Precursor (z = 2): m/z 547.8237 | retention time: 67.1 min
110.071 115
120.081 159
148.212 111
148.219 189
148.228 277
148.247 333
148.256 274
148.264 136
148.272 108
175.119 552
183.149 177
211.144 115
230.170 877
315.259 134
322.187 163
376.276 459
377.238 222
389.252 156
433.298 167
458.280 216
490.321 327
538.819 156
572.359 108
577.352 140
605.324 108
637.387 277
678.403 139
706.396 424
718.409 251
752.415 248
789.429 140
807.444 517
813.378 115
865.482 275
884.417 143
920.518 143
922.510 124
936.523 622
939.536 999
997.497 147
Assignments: y1 at 175.119; y3 at 389.252; y5 at 605.324; y6 at 718.409; b1 at 377.238; b2 at 490.321; b3 at 577.352; b4 at 706.396; b5 at 807.444; b5-H2O at 789.429; a4 at 678.403; parent-H2O++ at 538.819; F immonium at 120.081; whole tag at 230.170
Proposed peptide: [TMT6plex]-FISETLR (99%)
Mods: a TMT 6/10/11-plex tag on the N-terminus
Precursor error: -0.5 ppm
Intensity explained: 40%
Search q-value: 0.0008
Residues the ladder does not order: none

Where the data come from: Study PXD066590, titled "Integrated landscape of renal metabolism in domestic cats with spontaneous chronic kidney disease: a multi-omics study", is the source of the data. Sample from Felis catus. Sample details: material: kidney medulla. enzyme=trypsin. Acquisition instrument: Orbitrap Fusion Lumos.